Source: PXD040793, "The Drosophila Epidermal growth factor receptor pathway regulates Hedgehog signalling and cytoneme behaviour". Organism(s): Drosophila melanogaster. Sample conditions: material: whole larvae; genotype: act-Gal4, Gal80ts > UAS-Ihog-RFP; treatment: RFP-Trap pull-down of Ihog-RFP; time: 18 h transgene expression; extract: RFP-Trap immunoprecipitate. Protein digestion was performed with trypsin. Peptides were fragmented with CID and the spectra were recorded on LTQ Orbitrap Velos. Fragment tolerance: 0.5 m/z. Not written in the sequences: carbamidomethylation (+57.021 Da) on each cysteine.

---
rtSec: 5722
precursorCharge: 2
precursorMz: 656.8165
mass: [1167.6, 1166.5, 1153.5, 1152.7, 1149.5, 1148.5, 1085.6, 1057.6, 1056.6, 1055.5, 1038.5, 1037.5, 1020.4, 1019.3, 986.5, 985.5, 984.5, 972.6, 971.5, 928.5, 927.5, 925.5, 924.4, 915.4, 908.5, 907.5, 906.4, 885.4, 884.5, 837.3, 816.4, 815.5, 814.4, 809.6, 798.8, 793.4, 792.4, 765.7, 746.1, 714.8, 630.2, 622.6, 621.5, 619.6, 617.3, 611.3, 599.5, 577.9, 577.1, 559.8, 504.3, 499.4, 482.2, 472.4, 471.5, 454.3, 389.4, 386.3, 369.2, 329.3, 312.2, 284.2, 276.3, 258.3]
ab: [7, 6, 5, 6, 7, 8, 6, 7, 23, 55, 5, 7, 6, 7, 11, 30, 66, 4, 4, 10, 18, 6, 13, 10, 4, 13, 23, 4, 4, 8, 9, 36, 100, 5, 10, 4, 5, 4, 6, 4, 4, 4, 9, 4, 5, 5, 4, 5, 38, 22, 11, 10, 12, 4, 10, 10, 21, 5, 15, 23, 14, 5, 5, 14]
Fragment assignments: 258.3 = b_2 or y_2-H2O; 276.3 = y_2; 329.3 = b_3; 386.3 = b_4; 389.4 = y_3; 499.4 = b_5; 504.3 = y_4; 577.1 = y_10++; 809.6 = b_7; 814.4 = y_6; 815.5 = y_6 iso1; 906.4 = b_8-H2O; 907.5 = b_8-H2O iso1; 924.4 = b_8; 925.5 = b_8 iso1; 927.5 = y_7; 928.5 = y_7 iso1; 984.5 = y_8; 985.5 = y_8 iso1; 1055.5 = y_9; 1056.6 = y_9 iso1; 1148.5 = b_10-H2O; 1149.5 = b_10-H2O iso1; 1152.7 = y_10; 1166.5 = b_10
Top candidate: CPAGLYFDIEK
Reliability: 99%
Modified residues: only the fixed ones; Theoretical neutral mass: 1311.6169 Da; Intensity explained: 67%; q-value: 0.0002; Protein's organism: Drosophila melanogaster